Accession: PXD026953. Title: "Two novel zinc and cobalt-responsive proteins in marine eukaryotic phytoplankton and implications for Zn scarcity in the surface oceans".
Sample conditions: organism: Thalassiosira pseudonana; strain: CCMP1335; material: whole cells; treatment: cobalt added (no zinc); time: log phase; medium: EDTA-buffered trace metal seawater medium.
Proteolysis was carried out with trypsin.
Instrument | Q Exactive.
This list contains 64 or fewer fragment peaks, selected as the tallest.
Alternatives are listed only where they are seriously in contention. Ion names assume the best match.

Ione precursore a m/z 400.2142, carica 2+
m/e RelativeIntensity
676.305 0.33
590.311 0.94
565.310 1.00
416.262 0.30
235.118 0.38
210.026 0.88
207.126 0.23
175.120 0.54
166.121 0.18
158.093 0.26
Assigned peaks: no assignments
Candidate peptides: none found